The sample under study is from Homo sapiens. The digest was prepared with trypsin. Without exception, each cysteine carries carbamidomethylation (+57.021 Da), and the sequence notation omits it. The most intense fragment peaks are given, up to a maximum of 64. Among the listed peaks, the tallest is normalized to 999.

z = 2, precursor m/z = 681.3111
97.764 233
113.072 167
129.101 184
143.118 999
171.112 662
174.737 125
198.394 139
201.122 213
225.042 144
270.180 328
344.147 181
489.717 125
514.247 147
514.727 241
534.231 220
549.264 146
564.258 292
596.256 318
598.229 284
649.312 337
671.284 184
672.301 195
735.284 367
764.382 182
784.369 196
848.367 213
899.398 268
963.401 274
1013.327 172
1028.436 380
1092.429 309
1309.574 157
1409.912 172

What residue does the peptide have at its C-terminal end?
K = lysine.

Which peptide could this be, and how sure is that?
GIVEDIHCGSM(ox)K, high, 99%

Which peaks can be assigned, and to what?
129.10 → y1-H2O
143.12 → a2
171.11 → b2
270.18 → b3
514.25 → b5
534.23 → y5-CH4SO
564.26 → y10-CH4SO²⁺
596.26 → y10²⁺
598.23 → y5
649.31 → prec-CH4SO²⁺
671.28 → y6-CH4SO
672.30 → prec-H2O²⁺
735.28 → y6
764.38 → b7
784.37 → y7-CH4SO
848.37 → y7
899.40 → y8-CH4SO
963.40 → y8
1028.44 → y9-CH4SO
1092.43 → y9

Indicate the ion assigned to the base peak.
For m/z 143.118, the assignment is a2: the first 2 residues (GI), charge 1+, minus CO.